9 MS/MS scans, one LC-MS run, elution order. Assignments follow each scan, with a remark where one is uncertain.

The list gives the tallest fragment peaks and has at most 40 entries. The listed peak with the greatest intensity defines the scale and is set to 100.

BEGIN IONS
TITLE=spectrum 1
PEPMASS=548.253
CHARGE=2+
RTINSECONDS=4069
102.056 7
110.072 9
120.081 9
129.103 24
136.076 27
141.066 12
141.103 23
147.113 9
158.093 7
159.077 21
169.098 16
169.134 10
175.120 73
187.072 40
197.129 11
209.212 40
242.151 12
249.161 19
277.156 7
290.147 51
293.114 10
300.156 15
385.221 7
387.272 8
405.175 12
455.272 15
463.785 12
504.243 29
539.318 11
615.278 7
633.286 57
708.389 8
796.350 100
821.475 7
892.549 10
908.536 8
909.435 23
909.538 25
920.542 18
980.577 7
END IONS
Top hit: GEIYEVDDR
Estimated confidence: 99%
Intensity explained: 62%; Peptide ends: one end was not made by the enzyme
Fragment ions: 796.35: y6, 175.12: y1, 633.29: y5, 290.15: y2, 187.07: b2, 504.24: y4, 136.08: Y immonium, 909.44: y7, 159.08: a2, 249.16: internal-IY-CO, 300.16: b3, 405.18: y3, 293.11: internal-YE, 615.28: y5-H2O, 158.09: y1-NH3, 102.06: E immonium, 277.16: internal-IY

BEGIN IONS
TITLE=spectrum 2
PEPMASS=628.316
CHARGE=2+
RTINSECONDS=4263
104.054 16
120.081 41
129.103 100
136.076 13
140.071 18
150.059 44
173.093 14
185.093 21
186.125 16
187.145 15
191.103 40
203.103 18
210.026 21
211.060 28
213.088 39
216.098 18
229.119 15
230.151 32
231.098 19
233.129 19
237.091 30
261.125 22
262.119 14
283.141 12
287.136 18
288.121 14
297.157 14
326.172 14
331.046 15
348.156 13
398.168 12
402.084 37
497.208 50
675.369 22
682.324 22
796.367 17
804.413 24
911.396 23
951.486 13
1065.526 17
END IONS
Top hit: TKTSSGIEFNTA
Estimated confidence: 90%
Intensity explained: 25%; Peptide ends: one end was not made by the enzyme
Fragment ions: 120.08: F immonium, 191.10: y2, 230.15: b2, 804.41: b8, 675.37: b7, 287.14: y3-H2O, 1065.53: b10, 288.12: y3-NH3, 173.09: y2-H2O, 951.49: b9

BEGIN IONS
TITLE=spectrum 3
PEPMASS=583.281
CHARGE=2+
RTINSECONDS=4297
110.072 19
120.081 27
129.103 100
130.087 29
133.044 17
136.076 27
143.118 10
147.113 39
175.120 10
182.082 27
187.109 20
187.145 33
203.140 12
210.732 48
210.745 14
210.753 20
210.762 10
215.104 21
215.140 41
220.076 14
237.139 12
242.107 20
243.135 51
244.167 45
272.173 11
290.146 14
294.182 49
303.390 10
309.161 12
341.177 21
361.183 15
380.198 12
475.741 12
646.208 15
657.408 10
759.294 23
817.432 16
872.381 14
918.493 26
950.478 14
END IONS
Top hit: C(+57.02)STC(+57.02)HLIFK
Estimated confidence: 99%
Intensity explained: 42%; Peptide ends: one end was not made by the enzyme
Fragment ions: 129.10: y1-H2O, 294.18: y2, 147.11: y1, 130.09: y1-NH3, 120.08: F immonium, 918.49: y7, 759.29: b6, 110.07: H immonium, 133.04: a1, 817.43: y6, 646.21: b5, 872.38: b7, 220.08: a2, 657.41: y5

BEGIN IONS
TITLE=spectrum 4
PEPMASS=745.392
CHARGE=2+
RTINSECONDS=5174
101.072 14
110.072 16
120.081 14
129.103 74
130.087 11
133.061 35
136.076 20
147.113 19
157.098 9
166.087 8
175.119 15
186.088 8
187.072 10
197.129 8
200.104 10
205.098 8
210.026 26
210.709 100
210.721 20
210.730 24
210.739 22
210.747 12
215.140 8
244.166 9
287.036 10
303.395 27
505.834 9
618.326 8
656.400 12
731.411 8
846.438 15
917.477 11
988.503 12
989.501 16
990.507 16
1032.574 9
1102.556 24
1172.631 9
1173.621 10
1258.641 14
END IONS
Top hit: KFVNEIDAGQVGVN
Estimated confidence: 99%
Intensity explained: 20%; Peptide ends: one end was not made by the enzyme
Fragment ions: 133.06: y1, 1102.56: b10, 846.44: b7, 101.07: Q immonium, 120.08: F immonium, 1258.64: b12, 917.48: b8, 618.33: b5, 731.41: b6

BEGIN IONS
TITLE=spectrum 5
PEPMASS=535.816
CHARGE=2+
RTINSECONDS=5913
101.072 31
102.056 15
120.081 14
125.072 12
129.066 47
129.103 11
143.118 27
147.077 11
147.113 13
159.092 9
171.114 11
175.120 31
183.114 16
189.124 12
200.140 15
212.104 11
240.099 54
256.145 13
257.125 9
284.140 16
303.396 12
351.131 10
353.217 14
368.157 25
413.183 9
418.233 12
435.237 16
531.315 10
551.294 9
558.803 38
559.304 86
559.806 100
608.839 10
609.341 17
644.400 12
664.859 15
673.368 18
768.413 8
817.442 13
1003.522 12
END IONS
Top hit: GIQQLLAAEK
Estimated confidence: 85%
Intensity explained: 17%; Peptide ends: one end was not made by the enzyme
Fragment ions: 101.07: Q immonium, 143.12: a2, 102.06: E immonium, 147.11: y1, 418.23: y4, 644.40: y6, 129.10: y1-H2O, 171.11: b2, 531.32: y5

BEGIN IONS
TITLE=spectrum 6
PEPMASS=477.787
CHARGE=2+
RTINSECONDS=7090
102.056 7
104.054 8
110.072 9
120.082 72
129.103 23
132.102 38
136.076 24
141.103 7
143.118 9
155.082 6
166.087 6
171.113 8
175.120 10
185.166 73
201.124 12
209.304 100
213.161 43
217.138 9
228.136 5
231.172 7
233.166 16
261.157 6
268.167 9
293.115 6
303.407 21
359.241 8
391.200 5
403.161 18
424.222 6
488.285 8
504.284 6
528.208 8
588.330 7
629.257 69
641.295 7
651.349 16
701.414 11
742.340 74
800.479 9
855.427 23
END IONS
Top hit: GPLINASAVL
Estimated confidence: 55%
Fragment ions: 213.16: y2-H2O, 132.10: y1, 268.17: b3, 231.17: y2, 155.08: b2

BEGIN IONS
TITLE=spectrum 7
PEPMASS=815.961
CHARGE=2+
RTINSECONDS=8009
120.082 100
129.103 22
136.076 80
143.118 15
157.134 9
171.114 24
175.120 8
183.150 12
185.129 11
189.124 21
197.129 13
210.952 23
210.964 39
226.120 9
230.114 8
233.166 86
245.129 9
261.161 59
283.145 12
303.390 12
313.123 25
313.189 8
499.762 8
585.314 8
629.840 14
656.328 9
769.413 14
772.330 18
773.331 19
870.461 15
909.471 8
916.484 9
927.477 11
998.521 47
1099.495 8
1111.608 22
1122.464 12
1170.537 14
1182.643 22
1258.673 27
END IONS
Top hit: LFPDKDSLLTGALAVA
Estimated confidence: 70%
Fragment ions: 120.08: F immonium, 233.17: a2, 261.16: b2, 1258.67: b12, 171.11: y2-H2O, 189.12: y2, 629.84: b12(2+), 656.33: internal-PDKDSL, 916.48: b8, 230.11: internal-TGA, 313.19: internal-GALA, 585.31: b11-H2O(2+)

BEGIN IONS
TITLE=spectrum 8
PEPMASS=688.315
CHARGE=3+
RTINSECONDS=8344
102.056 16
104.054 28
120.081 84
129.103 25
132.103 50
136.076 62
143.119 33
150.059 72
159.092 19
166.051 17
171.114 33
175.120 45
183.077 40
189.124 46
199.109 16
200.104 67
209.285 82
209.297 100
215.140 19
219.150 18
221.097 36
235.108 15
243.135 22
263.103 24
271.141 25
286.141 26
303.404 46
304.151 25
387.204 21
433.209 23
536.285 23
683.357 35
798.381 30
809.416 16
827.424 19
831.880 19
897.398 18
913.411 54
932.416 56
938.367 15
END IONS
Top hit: AQAMDLDGNLVDDFVFDR and a sodium ion in place of a proton (+21.982 Da), position not fixed by the fragments
Estimated confidence: 40%
Fragment ions: 120.08: F immonium, 200.10: b2, 932.42: y16(2+), 913.41: y7, 175.12: y1, 183.08: b2-NH3, 683.36: y5, 798.38: y6, 104.05: M immonium, 286.14: internal-LDG, 271.14: b3, 536.29: y4, 938.37: b9

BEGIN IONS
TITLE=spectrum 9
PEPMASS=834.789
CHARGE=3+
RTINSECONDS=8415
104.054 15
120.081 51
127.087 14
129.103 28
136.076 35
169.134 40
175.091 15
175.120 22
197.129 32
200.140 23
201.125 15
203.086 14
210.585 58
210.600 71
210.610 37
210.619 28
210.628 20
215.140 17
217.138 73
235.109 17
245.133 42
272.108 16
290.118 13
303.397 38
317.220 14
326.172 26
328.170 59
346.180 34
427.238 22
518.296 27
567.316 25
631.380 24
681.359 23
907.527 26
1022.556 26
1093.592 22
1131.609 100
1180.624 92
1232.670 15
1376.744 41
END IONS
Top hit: MITVPVELQNPVSADYLLTLER at M+1
Estimated confidence: 90%
Intensity explained: 56%
Fragment ions: 1180.62: y10, 217.14: a2, 328.17: b3-H2O, 245.13: b2, 1376.74: y12, 169.13: internal-VP-CO, 136.08: Y immonium, 346.18: b3, 197.13: internal-VP, 518.30: y4, 907.53: y7, 326.17: internal-PVE, 1022.56: y8, 567.32: internal-PVELQ, 631.38: y5, 681.36: internal-PVELQN, 175.12: y1, 1093.59: y9, 427.24: b4-H2O, 215.14: internal-IT, 201.13: internal-TV, 104.05: M immonium

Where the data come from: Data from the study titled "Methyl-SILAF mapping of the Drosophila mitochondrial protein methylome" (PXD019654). Biological source: Drosophila melanogaster. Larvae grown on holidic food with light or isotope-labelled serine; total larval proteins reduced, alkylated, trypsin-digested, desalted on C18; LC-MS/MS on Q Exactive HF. Protease for the digest: trypsin. Peptide fragmentation: HCD.